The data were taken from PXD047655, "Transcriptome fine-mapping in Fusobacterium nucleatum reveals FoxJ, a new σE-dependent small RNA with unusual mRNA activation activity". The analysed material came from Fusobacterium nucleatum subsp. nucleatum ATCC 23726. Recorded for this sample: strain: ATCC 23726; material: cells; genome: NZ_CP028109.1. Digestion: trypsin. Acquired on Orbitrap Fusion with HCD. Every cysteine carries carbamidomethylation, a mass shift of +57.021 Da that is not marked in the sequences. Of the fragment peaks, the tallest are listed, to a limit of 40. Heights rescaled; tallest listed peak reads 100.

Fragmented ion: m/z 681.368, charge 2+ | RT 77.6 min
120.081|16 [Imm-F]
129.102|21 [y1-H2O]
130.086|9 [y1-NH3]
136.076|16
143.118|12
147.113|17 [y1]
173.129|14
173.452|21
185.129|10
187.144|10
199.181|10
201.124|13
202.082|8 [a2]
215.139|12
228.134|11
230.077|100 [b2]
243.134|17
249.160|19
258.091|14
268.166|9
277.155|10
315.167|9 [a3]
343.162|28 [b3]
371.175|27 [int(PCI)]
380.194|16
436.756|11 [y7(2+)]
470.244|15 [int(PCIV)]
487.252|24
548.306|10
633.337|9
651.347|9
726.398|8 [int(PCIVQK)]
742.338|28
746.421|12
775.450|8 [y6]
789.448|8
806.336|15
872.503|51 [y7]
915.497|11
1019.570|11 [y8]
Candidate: DNLFPCIVQKK
Conf.: secure
Mods: only the fixed ones
Formula: C61H100N16O17S
Cleavages seen: 5 of 10
Protein: Arginine--tRNA ligase (argS, Q8RG14)
Residues: 293-303
Protein's organism: Fusobacterium nucleatum
Probably mixed in: ELHIASIATTGGTGAISNTVK/3 at m/z 681.04, with 243.134 is b2, 380.194 is b3, 548.306 is y5, 651.347 is b6, 789.448 is y8